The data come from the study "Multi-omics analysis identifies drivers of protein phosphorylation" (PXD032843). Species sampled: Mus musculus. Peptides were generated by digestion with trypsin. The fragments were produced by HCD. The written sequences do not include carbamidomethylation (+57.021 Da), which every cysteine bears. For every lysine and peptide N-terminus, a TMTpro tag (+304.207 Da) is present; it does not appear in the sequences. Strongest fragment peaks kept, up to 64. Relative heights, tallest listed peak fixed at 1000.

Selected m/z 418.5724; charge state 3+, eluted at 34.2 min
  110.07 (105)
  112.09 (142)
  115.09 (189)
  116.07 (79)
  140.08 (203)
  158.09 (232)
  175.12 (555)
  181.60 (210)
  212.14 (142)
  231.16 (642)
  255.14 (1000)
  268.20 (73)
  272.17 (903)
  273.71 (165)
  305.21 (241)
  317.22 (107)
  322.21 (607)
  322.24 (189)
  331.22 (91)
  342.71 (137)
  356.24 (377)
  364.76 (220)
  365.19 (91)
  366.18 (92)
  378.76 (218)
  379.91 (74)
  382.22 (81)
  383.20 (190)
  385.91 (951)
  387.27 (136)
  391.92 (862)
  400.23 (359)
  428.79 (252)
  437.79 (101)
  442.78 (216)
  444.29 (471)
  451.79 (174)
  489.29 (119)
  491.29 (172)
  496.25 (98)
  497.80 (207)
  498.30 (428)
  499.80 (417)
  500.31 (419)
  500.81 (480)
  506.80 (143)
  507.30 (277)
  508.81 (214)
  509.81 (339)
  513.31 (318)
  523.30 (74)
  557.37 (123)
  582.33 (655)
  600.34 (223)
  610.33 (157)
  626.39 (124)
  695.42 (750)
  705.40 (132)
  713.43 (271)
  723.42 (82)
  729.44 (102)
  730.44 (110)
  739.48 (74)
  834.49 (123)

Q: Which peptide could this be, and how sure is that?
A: {"RLS(ph)LQPR": "99%"}

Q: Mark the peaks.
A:
mz,ion
255.14,y2-NH3
385.91,prec-H3PO4³⁺
272.17,y2
695.42,y6-H3PO4
582.33,y5-H3PO4
231.16,b1²⁺
322.21,b3-H3PO4²⁺
175.12,y1
400.23,y3
513.31,y4
305.21,intact tag
158.09,y1-NH3
378.76,b4-H3PO4²⁺
442.78,b5-H3PO4²⁺
383.20,y3-NH3
112.09,imm R-NH3
557.37,b2-NH3
382.22,y3-H2O

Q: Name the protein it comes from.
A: Pleckstrin homology domain-containing family A member 6 (Plekha6, Q7TQG1), residues 446 to 452.

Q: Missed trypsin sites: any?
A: 1 in total, after R1.

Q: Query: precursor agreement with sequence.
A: Theory gives m/z 418.5732; the error is then -1.9 ppm.